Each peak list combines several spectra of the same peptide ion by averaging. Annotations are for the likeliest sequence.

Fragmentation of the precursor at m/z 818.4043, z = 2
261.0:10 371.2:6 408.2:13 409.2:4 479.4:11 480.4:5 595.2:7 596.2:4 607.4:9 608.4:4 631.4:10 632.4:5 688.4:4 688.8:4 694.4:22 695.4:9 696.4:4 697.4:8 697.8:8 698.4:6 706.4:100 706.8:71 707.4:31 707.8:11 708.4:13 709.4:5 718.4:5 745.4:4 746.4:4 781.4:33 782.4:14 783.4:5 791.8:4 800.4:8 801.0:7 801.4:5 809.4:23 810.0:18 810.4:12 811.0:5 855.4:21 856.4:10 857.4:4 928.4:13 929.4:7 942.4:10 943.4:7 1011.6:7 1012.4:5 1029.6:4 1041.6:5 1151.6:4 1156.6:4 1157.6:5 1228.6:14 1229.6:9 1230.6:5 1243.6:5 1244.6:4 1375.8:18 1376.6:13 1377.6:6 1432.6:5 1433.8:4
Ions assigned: 261.0 is y(3); 408.2 is y(4); 409.2 is y(4) M+1; 479.4 is y(5); 595.2 is b(6); 596.2 is b(6) M+1; 607.4 is y(6); 608.4 is y(6) M+1; 694.4 is y(7); 695.4 is y(7) M+1; 697.4 is y(14)-H2O^2; 706.4 is y(14)^2; 781.4 is y(8); 782.4 is y(8) M+1; 809.4 is precursor-H2O^2; 855.4 is b(8); 856.4 is b(8) M+1; 928.4 is y(9); 929.4 is y(9) M+1; 942.4 is b(9); 943.4 is b(9) M+1; 1011.6 is b(10)-H2O; 1029.6 is b(10); 1041.6 is y(10); 1156.6 is y(11); 1157.6 is b(11); 1228.6 is b(12); 1229.6 is b(12) M+1; 1243.6 is y(12); 1244.6 is y(12) M+1; 1375.8 is b(13); 1432.6 is b(14)
Ranking:
  Q(-17.03)IPASDLFSSQAFGGK (99%)
Share of listed intensity explained: 58%
Bonds covered: 12 of 15

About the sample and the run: Material from Danio rerio was analysed. How were the ions fragmented? By CID. Fragments were measured at unit resolution, so match them within 0.5 m/z.